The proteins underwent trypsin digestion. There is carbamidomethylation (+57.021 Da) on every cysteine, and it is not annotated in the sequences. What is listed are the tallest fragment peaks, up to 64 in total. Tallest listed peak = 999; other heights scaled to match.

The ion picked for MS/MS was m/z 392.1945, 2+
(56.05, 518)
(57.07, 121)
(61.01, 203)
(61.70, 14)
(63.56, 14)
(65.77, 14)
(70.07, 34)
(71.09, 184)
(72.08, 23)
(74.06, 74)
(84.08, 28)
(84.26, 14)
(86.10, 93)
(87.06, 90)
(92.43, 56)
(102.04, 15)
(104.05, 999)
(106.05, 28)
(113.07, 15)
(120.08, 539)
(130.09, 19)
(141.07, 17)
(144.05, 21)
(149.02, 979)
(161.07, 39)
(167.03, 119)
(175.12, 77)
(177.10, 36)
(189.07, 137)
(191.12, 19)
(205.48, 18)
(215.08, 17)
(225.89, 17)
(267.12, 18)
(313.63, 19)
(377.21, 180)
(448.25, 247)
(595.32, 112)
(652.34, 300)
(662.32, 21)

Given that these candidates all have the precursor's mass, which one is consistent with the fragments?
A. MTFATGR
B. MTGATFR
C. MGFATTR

Answer: C
b and y ions with a match: 2 for A, 2 for B and 6 for C.

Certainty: confident
Ions assigned:
- T immonium, 74.06
- M immonium, 104.05
- F immonium, 120.08
- a2, 161.07
- y1, 175.12
- b2, 189.07
- y3, 377.21
- y4, 448.25
- y5, 595.32
- y6, 652.34